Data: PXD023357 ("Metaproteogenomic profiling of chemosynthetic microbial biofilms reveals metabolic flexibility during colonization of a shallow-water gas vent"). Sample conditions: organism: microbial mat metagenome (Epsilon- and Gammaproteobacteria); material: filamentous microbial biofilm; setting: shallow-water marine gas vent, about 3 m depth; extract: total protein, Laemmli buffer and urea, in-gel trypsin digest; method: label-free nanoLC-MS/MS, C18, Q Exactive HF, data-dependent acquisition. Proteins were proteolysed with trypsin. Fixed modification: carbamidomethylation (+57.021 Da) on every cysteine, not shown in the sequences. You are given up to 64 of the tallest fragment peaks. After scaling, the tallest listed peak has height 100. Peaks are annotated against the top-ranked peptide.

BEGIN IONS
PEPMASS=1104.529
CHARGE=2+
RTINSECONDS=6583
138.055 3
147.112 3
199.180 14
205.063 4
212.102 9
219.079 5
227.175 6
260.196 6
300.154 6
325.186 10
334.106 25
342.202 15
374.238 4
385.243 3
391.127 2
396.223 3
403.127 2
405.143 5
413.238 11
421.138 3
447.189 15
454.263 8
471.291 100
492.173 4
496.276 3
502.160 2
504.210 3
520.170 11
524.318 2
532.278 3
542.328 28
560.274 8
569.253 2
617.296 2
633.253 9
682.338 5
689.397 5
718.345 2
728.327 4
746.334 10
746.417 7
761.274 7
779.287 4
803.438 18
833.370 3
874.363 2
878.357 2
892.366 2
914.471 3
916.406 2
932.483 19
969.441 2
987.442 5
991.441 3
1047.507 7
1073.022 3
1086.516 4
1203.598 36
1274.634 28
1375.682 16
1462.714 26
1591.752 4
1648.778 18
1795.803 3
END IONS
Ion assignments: none
Proposed peptides: unknown
Precursor neutral mass: 2207.043 Da